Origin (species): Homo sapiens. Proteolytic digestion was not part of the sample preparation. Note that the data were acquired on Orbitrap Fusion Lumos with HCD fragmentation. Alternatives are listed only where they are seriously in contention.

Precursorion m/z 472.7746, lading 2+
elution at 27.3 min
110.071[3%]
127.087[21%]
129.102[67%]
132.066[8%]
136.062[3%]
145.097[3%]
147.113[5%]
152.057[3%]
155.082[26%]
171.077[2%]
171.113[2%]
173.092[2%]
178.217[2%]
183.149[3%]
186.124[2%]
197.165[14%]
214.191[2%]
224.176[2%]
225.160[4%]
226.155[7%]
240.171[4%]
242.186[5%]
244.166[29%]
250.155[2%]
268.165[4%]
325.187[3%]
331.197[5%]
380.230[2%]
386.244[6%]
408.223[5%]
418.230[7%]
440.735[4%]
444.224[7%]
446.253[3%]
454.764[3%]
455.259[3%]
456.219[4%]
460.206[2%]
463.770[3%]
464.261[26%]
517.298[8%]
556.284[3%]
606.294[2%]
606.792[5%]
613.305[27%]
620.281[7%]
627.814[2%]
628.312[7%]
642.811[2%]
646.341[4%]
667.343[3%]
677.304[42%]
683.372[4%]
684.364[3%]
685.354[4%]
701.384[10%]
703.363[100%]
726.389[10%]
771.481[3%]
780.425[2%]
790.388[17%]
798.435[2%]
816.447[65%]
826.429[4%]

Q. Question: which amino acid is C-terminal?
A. K = lysine.

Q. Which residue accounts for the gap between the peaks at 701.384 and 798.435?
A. Spacing 97.051 -> proline (P), residue mass 97.053.

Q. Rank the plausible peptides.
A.
* KIGEVSSPK, 99%

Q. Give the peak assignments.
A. 129.102 = y1-H2O, 147.113 = y1, 171.113 = internal IG, 214.191 = a2, 224.176 = b2-H2O, 225.160 = b2-NH3, 226.155 = y2-H2O, 242.186 = b2, 244.166 = y2, 331.197 = y3, 418.230 = y4, 463.770 = parent-H2O++, 464.261 = parent-NH3++, 517.298 = y5, 646.341 = y6, 683.372 = b7-H2O, 685.354 = y7-H2O, 701.384 = b7, 703.363 = y7, 780.425 = b8-H2O, 798.435 = b8, 816.447 = y8

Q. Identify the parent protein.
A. Replication factor C subunit 1 (RFC1, P35251), residues 306 to 314.